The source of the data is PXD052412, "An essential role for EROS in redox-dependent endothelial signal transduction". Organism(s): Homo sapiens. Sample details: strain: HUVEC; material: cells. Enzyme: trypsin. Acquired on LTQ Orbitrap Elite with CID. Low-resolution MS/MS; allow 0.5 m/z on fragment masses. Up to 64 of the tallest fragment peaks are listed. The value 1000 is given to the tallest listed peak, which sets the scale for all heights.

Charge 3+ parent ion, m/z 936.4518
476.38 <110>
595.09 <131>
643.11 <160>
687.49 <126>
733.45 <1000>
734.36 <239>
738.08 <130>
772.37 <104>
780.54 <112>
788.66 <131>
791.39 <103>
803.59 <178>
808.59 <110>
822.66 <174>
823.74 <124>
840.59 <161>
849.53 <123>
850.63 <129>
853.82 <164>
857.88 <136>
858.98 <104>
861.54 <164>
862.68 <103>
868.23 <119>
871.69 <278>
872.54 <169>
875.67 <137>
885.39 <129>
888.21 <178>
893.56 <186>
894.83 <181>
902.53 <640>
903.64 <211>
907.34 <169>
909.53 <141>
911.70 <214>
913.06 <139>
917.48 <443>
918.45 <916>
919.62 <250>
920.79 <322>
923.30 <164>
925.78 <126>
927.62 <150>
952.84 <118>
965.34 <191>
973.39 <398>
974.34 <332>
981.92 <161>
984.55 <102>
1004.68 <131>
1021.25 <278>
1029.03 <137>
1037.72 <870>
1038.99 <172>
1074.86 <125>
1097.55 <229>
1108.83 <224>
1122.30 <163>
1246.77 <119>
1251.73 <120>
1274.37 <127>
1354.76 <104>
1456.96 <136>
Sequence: RVVHASGDASYSAGDSGDAAAQPAFTGIK selected as M+1 (low, 40%)
Neutral mass: 2806.334 Da (M+1 peak)
Annotation: 733.45 (y7+) | 861.54 (y8+) | 1074.86 (y11+) | 1246.77 (y13+) | 822.66 (b8+) | 893.56 (b9+) | 902.53 (b19++) | 973.39 (b21++) | 1037.72 (b22++) | 1274.37 (b27++) | 734.36 (y7+ isotope) | 862.68 (y8+ isotope)